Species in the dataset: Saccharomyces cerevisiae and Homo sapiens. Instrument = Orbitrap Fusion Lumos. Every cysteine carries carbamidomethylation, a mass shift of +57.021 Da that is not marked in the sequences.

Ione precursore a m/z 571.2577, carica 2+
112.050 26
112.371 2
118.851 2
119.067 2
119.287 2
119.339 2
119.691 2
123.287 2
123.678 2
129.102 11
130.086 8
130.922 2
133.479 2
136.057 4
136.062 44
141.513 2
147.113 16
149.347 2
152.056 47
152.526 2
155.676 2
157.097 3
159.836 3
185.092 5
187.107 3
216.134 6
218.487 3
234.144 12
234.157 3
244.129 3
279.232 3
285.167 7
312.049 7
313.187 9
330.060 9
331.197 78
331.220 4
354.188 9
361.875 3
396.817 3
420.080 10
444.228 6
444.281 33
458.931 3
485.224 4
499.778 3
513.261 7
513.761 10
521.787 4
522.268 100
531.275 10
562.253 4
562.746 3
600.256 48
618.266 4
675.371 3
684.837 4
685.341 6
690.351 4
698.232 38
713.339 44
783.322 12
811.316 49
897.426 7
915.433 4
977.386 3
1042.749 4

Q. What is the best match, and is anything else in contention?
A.
1. RQS[+79.9663]MDIPSK (confidence 99%)

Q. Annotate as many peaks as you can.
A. 522.268 [precursor-H3PO4++], 331.197 [y3], 811.316 [b6], 600.256 [b5-H3PO4], 713.339 [b6-H3PO4], 698.232 [b5], 444.281 [y4], 147.113 [y1], 783.322 [a6], 234.144 [y2], 129.102 [y1-H2O], 313.187 [y3-H2O], 354.188 [b3-H3PO4], 130.086 [y1-NH3], 897.426 [b8-H3PO4], 285.167 [b2], 216.134 [y2-H2O], 185.092 [int PS], 690.351 [y6], 485.224 [b4-H3PO4], 562.253 [precursor-H2O++], 562.746 [precursor-NH3++], 977.386 [b8-H2O], 157.097 [int PS-CO]